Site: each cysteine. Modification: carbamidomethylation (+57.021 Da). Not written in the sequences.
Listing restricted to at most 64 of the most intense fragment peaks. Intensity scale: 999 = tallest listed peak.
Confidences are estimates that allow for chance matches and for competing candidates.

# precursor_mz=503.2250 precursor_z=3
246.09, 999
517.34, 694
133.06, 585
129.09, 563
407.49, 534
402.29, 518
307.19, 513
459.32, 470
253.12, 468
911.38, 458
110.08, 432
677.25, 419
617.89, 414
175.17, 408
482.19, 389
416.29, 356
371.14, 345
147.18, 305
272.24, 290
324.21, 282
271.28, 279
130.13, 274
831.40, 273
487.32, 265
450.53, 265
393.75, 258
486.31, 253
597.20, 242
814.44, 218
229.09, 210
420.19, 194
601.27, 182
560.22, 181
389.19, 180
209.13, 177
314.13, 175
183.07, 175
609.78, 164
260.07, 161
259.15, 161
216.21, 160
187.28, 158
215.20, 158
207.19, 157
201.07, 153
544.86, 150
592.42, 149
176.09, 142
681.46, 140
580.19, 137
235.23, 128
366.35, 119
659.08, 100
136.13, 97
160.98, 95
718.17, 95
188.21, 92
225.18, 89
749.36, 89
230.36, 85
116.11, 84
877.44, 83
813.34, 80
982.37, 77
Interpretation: CLDHAPHCPLCK
Certainty: firm
Lower-ranked matches: none
Mods: only the fixed ones; Molecular formula: C62H98N20O18S3; Explained intensity: 58%; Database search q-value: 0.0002; Measured neutral mass: 1506.653 Da
Interpreted peaks: 110.08 [imm. H], 129.09 [y1-H2O], 133.06 [a1], 147.18 [y1], 246.09 [a2], 259.15 [y4(2+)], 307.19 [y2], 371.14 [b3-H2O], 389.19 [b3], 402.29 [y3-H2O], 407.49 [y6(2+) or b7-H2O(2+)], 416.29 [b7(2+)], 420.19 [y3], 487.32 [b8-H2O(2+)], 517.34 [y4], 544.86 [b9(2+)], 560.22 [y9(2+)], 592.42 [b10-H2O(2+)], 597.20 [b5], 601.27 [b10(2+)], 617.89 [y10(2+)], 677.25 [y5], 681.46 [b11(2+)], 813.34 [b7-H2O], 814.44 [y6], 831.40 [b7], 911.38 [y7], 982.37 [y8]

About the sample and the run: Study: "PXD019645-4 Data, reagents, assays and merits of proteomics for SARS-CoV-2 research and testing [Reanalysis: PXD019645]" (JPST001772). Peptides were produced with trypsin as the protease. Which instrument? Orbitrap Fusion Lumos. MS2 resolution: low (0.5 m/z tolerance).